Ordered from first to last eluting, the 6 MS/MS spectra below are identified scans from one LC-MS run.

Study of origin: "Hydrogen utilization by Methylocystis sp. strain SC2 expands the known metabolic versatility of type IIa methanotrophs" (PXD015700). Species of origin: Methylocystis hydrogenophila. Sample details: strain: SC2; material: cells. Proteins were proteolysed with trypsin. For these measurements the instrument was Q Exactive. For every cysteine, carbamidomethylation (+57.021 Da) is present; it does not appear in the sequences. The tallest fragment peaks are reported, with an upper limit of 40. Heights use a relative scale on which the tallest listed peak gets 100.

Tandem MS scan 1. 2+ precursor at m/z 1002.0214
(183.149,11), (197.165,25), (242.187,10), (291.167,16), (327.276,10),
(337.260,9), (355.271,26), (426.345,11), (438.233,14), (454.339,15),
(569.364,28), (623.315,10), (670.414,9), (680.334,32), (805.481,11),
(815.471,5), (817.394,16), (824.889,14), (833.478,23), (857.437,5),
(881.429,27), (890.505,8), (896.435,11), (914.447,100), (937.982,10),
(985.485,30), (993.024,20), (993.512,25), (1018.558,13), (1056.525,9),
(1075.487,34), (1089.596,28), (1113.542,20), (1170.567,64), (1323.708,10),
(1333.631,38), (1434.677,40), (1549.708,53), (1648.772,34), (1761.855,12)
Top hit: KIIVDTYGGAAPHGGGAFSGK (confident, 99%)
Peak identities: 242.19 -> b2, 291.17 -> y3, 327.28 -> a3, 337.26 -> b3-H2O, 355.27 -> b3, 426.35 -> a4, 438.23 -> y4, 454.34 -> b4, 569.36 -> b5, 623.32 -> y7, 670.41 -> b6, 680.33 -> y8, 805.48 -> a7, 815.47 -> b7-H2O, 817.39 -> y9, 824.89 -> y18^2+, 833.48 -> b7, 881.43 -> y19^2+, 890.51 -> b8, 896.44 -> y10-H2O, 914.45 -> y10, 937.98 -> y20^2+, 985.49 -> y11, 993.02 -> p-H2O^2+, 993.51 -> p-NH3^2+, 1018.56 -> b10, 1056.53 -> y12, 1089.60 -> b11, 1113.54 -> y13, 1170.57 -> y14, 1323.71 -> b13, 1333.63 -> y15, 1434.68 -> y16, 1549.71 -> y17, 1648.77 -> y18, 1761.86 -> y19

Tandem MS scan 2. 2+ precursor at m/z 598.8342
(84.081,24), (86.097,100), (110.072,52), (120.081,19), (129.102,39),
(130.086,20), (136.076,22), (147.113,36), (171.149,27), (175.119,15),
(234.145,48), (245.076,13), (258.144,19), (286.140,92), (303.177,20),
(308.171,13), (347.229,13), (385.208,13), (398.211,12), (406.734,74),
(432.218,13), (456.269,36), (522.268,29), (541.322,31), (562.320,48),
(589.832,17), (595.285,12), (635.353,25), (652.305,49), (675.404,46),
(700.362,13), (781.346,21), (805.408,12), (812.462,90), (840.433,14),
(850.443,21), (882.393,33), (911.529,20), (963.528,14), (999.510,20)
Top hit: DGLVHISQLSK (confident, 99%)
Peak identities: 84.08 -> imm. K-NH3, 86.10 -> imm. L/I, 110.07 -> imm. H, 129.10 -> y1-H2O, 130.09 -> y1-NH3, 147.11 -> y1, 234.15 -> y2, 258.14 -> a3, 286.14 -> b3, 347.23 -> y3, 385.21 -> b4, 406.73 -> y7^2+, 456.27 -> y8^2+, 522.27 -> b5, 541.32 -> y10^2+, 562.32 -> y5, 589.83 -> p-H2O^2+, 635.35 -> b6, 675.40 -> y6, 812.46 -> y7, 850.44 -> b8, 911.53 -> y8, 963.53 -> b9

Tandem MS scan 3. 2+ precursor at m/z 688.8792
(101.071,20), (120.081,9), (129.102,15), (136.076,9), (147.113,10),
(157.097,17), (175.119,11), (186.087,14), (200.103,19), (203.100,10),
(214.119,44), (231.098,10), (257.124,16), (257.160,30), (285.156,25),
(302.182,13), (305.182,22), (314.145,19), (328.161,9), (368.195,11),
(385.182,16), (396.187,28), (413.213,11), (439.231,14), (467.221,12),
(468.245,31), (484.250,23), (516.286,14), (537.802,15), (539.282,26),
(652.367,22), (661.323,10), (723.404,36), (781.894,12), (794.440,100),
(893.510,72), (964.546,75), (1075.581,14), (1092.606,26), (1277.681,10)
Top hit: VGGAQAVAALAYGTK (confident, 99%)
Peak identities: 101.07 -> imm. Q, 129.10 -> a2, 136.08 -> imm. Y, 147.11 -> y1, 157.10 -> b2, 186.09 -> internal GGA, 200.10 -> internal AQ, 214.12 -> b3, 257.12 -> internal GAQ, 257.16 -> a4, 285.16 -> b4, 305.18 -> y3, 314.15 -> internal GGAQ, 328.16 -> internal GAQA, 396.19 -> b5-NH3, 413.21 -> b5, 467.22 -> b6-NH3, 468.25 -> y4, 484.25 -> b6, 537.80 -> y11-H2O^2+, 539.28 -> y5, 652.37 -> y6, 723.40 -> y7, 794.44 -> y8, 893.51 -> y9, 964.55 -> y10, 1075.58 -> y11-NH3, 1092.61 -> y11, 1277.68 -> y14

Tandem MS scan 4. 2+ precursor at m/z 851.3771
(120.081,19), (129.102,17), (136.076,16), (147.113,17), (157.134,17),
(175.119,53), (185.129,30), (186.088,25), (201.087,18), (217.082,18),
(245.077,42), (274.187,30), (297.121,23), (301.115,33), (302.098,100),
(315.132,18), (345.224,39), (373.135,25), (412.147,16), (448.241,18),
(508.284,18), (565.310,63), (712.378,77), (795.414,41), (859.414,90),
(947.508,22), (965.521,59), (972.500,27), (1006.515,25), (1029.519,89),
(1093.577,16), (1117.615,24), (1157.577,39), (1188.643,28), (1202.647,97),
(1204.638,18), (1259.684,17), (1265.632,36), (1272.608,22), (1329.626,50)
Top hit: DEGAGDQGIM[+15.9949]FGYAVR (confident, 99%)
Peak identities: 120.08 -> imm. F, 136.08 -> imm. Y, 175.12 -> y1, 186.09 -> internal QG, 217.08 -> a2, 245.08 -> b2, 274.19 -> y2, 301.12 -> internal GDQ, 302.10 -> b3, 315.13 -> internal EGAG, 345.22 -> y3, 373.14 -> b4, 412.15 -> b5-H2O, 508.28 -> y4, 565.31 -> y5, 712.38 -> y6, 795.41 -> y7-CH4SO, 859.41 -> y7, 965.52 -> y9-CH4SO, 972.50 -> y8, 1029.52 -> y9, 1093.58 -> y10-CH4SO, 1157.58 -> y10, 1265.63 -> y12-CH4SO, 1272.61 -> y11, 1329.63 -> y12

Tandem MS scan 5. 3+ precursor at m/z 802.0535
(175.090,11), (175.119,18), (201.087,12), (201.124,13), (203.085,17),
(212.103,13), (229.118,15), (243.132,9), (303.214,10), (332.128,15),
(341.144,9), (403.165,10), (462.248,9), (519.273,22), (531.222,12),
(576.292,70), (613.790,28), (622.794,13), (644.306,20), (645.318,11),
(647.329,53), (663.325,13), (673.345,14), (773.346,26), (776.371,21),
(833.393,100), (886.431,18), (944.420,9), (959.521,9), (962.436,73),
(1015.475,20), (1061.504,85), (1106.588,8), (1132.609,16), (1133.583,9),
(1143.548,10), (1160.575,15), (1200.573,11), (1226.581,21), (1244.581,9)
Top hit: MAEAQLELEQTVVEGEAGGGMVR (confident, 99%)
Peak identities: 175.09 -> a2, 175.12 -> y1, 201.09 -> internal AE, 201.12 -> internal TV, 203.09 -> b2, 229.12 -> internal VE, 243.13 -> internal LE, 332.13 -> b3, 403.17 -> b4, 462.25 -> y4, 519.27 -> y5, 531.22 -> b5, 576.29 -> y6, 644.31 -> b6, 647.33 -> y7, 773.35 -> b7, 776.37 -> y8, 833.39 -> y9, 886.43 -> b8, 944.42 -> y10-H2O, 962.44 -> y10, 1015.48 -> b9, 1061.50 -> y11, 1160.58 -> y12, 1226.58 -> b11-H2O, 1244.58 -> b11

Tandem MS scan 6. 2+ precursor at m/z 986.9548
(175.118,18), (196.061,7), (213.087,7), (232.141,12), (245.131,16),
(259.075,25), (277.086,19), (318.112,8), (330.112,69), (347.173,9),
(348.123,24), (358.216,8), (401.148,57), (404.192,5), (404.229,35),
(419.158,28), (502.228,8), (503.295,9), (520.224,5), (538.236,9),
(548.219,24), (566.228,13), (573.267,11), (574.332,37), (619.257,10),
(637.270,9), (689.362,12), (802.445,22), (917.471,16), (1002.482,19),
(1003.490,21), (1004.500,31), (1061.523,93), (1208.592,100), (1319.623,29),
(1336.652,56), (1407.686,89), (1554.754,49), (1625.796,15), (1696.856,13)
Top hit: EM[+15.9949]AAFAQFGSDLDAVTQR (confident, 99%)
Peak identities: 175.12 -> y1, 213.09 -> b2-CH4SO, 259.08 -> b2-H2O, 277.09 -> b2, 330.11 -> b3-H2O, 347.17 -> internal FAQ, 348.12 -> b3, 401.15 -> b4-H2O, 404.19 -> internal AQFG, 404.23 -> y3, 419.16 -> b4, 502.23 -> b5-CH4SO, 503.30 -> y4, 538.24 -> a5, 548.22 -> b5-H2O, 566.23 -> b5, 573.27 -> b6-CH4SO, 574.33 -> y5, 619.26 -> b6-H2O, 637.27 -> b6, 689.36 -> y6, 802.45 -> y7, 917.47 -> y8, 1004.50 -> y9, 1061.52 -> y10, 1208.59 -> y11, 1319.62 -> y12-NH3, 1336.65 -> y12, 1407.69 -> y13, 1554.75 -> y14, 1625.80 -> y15